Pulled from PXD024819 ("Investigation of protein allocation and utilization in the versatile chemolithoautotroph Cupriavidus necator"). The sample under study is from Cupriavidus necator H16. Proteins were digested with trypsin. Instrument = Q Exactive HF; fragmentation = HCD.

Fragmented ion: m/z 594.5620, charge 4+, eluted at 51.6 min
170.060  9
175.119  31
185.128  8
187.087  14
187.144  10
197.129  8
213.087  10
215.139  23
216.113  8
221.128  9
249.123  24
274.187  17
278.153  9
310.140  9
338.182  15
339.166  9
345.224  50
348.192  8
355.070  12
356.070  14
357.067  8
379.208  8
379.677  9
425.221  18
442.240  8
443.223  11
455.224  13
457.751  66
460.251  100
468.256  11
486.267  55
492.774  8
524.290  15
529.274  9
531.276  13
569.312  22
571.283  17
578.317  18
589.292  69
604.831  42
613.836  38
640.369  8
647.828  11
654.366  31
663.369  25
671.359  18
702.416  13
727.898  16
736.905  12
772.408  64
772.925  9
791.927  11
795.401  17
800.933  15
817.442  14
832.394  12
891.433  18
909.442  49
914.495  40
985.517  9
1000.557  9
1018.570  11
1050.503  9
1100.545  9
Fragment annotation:
y(4)	460.25
y(5)	589.29
y(3)	345.22
b(12)-H2O²⁺	604.83
b(12)²⁺	613.84
y(1)	175.12
b(13)-H2O²⁺	654.37
b(13)²⁺	663.37
a(2)	215.14
b(11)-H2O²⁺	569.31
b(11)²⁺	578.32
y(2)	274.19
y(5)-H2O	571.28
b(14)-H2O²⁺	727.90
b(16)²⁺	800.93
b(14)²⁺	736.91
y(7)	832.39
b(10)	1018.57
b(16)-H2O²⁺	791.93
y(4)-NH3	443.22
b(10)-H2O	1000.56
b(3)-H2O	339.17
y(6)-NH3²⁺	379.68
y(9)	1050.50
int(IGHA)	379.21
y(4)-H2O	442.24
int(AI)	185.13
Putative peptide: ELNIGHAIVAHAVFAGWEN[+0.9840]AVR
How sure: near certain
PTMs: deamidation on N19
Calculated monoisotopic mass: 2374.2182 Da
Mass error: +0.3 ppm
Cleavages seen: 12 of 21
Source protein: Pyridoxine 5'-phosphate synthase (pdxJ, Q0K8N6)
Stretches of unproven order: E1-A10